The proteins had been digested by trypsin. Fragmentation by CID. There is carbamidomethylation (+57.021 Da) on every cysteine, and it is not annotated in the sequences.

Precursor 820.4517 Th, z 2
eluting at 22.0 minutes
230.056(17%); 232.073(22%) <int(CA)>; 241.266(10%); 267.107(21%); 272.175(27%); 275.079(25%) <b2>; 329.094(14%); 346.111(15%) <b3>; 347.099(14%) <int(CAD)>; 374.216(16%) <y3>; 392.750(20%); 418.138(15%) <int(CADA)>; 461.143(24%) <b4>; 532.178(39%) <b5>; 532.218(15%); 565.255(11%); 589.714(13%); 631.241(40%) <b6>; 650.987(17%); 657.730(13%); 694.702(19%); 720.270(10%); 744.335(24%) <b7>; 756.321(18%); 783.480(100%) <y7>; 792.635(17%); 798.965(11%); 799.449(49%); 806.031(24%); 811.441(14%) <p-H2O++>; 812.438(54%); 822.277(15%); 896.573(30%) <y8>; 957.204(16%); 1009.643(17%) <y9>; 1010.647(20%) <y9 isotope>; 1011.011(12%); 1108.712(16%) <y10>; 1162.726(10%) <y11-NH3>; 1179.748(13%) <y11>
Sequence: (carb)-ACADAVILPLKAQAR
Conf.: 90%
Mods: carbamylation on the N-terminus
Molecular formula: C70H122N22O21S
Calculated monoisotopic mass: 1638.8876 Da
Error: +0.8 ppm
Intensity explained: 52%
Cleavages seen: 8 of 14
Precursor neutral mass: 1638.889 Da
Stretches of unproven order: A1-C2, P9-A12, Q13-R15